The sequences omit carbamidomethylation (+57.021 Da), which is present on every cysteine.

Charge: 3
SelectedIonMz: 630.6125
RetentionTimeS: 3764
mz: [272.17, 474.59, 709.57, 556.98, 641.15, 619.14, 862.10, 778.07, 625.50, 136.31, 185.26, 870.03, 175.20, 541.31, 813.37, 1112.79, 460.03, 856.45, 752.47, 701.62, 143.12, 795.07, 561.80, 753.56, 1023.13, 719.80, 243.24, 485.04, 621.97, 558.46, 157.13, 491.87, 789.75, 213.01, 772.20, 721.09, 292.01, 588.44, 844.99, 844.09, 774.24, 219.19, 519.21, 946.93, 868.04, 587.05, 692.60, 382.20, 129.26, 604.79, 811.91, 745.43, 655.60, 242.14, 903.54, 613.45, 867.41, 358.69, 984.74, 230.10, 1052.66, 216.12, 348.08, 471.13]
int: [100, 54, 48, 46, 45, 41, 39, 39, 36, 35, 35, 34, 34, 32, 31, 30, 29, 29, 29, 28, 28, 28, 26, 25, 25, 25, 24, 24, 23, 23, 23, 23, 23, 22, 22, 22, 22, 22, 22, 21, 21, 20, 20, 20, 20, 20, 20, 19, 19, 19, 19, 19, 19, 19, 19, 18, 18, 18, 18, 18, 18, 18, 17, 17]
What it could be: {"CDIYTDVDGVYTTDPR": "probable, 90%"}
Modifications: only the fixed ones | Elemental formula: C80H120N20O31S | Theoretical neutral mass: 1888.8149 Da | Precursor error: +0.4 ppm | Explained intensity: 19% | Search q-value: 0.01 | Precursor neutral mass: 1888.816 Da | Stretches of unproven order: C1-T5, G9-D14
Identified fragments: 136.31 [imm(Y)], 157.13 [y1-H2O], 175.20 [y1], 272.17 [y2], 491.87 [b8²⁺], 561.80 [y10²⁺], 619.14 [y11²⁺], 752.47 [y6 or b13²⁺], 867.41 [b7]

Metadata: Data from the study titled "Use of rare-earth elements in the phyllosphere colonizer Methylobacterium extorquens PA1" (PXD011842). The origin of the sample is Methylorubrum extorquens PA1. Sample conditions: strain: PA1; material: bacterial cells. The proteins had been digested by trypsin. Instrument: Orbitrap Fusion, HCD. The fragment scans are low resolution (about ±0.5 m/z).